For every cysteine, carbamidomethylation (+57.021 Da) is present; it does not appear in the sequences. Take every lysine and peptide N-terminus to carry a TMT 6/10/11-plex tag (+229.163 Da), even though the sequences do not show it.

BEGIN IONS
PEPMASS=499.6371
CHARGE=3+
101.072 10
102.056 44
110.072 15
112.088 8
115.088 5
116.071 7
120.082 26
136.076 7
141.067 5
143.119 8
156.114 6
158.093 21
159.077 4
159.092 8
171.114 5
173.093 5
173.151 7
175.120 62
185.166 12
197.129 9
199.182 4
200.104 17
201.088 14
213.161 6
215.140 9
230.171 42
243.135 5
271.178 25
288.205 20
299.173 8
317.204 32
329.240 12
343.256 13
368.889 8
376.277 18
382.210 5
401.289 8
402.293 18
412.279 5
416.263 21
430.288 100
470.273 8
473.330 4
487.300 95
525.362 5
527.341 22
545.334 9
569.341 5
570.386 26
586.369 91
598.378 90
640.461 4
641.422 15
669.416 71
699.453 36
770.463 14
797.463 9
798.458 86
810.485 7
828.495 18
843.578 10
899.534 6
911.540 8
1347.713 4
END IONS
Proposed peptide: SLPAAELVAQLR
Assignment confidence: confident, 99%
Chemical formula: C64[13C]4H118N17[15N]O19
Precursor error: -2.0 ppm
Explained intensity: 84%
Source protein: Nitronate monooxygenase (H16_B1763, Q0K0C9)
Position in protein: 343-354
Protein's organism: Cupriavidus necator
Measured neutral mass: 1495.889 Da
Order not fixed by the main ion series: none
Identified fragments: [(175.120, "y1"), (288.205, "y2"), (416.263, "y3"), (487.300, "y4"), (586.369, "y5"), (699.453, "y6"), (828.495, "y7"), (899.534, "y8"), (317.204, "b1"), (430.288, "b2"), (527.341, "b3"), (598.378, "b4"), (669.416, "b5"), (798.458, "b6"), (911.540, "b7"), (158.093, "y1-NH3"), (271.178, "y2-NH3"), (470.273, "y4-NH3"), (569.341, "y5-NH3"), (810.485, "y7-H2O"), (412.279, "b2-H2O"), (402.293, "a2"), (570.386, "a4"), (641.422, "a5"), (770.463, "a6"), (143.119, "VA-CO internal"), (171.114, "VA internal"), (173.093, "AE-CO internal"), (185.166, "LV-CO internal"), (200.104, "AQ internal"), (201.088, "AE internal"), (213.161, "LV internal"), (215.140, "EL-CO internal"), (243.135, "EL internal"), (299.173, "VAQ internal"), (101.072, "imm Q"), (102.056, "imm E"), (112.088, "imm R-NH3"), (230.171, "tag ion")]

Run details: The biological source of the sample is Cupriavidus necator H16. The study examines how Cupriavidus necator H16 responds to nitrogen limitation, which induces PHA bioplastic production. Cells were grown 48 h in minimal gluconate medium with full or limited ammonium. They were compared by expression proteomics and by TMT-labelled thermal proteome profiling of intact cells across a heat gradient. Cells lysed in urea or heated over a 30–100 °C gradient then lysed; tryptic digestion, TMT-10plex labelling for thermal profiling; nano-LC C18, 300 min gradient; Q Exactive positive mode, top-12 DDA HCD; MaxQuant search. Digestion of the proteins employed trypsin. Mass spectrometer used: Q Exactive. Fragment peaks have been charge-reduced to 1+ wherever their charge could be determined.